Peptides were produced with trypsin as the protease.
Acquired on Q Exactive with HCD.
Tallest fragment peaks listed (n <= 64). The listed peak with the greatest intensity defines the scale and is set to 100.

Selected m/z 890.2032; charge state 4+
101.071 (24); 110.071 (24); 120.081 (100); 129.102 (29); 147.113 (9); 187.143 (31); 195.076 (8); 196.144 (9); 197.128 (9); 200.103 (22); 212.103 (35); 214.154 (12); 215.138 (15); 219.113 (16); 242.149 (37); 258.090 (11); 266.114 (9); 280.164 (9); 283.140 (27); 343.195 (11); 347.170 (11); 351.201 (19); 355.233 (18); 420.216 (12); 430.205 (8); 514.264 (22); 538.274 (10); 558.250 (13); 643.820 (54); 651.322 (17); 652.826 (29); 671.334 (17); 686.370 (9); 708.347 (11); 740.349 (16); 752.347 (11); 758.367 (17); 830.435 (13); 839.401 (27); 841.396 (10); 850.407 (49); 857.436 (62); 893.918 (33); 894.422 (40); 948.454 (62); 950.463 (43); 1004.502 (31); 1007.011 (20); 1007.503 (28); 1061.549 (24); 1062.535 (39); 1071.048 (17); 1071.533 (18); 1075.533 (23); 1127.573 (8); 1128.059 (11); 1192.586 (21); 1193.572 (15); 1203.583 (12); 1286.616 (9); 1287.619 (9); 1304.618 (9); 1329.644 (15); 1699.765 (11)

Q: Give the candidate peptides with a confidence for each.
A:
1. KGGEGELSVFAKQITLLSPC[Carbamidomethyl]LHMLPAEHYGFK [90%]

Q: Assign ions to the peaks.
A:
147.113,y1
351.201,y3
514.264,y4
651.322,y5
948.454,y8
1061.549,y9
1192.586,y10
1329.644,y11
850.407,y14 2+
893.918,y15 2+
950.463,y16 2+
1007.011,y17 2+
558.250,b6
671.334,b7
758.367,b8
857.436,b9
1004.502,b10
1075.533,b11
538.274,b11 2+
129.102,y1-H2O
841.396,y14-H2O 2+
740.349,b8-H2O
420.216,b9-H2O 2+
187.143,internal IT-CO
197.128,internal IT-H2O
214.154,internal QI-CO
215.138,internal IT
219.113,internal FA
242.149,internal QI
258.090,internal PC[Carbamidomethyl]
343.195,internal QIT
101.071,immonium Q
110.071,immonium H
120.081,immonium F
894.422,y15 2+ M+1

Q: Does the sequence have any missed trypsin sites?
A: The sequence shows 2: after K1 and K12.

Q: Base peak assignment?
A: m/z 120.081 is due to immonium F, that is, the immonium ion of phenylalanine.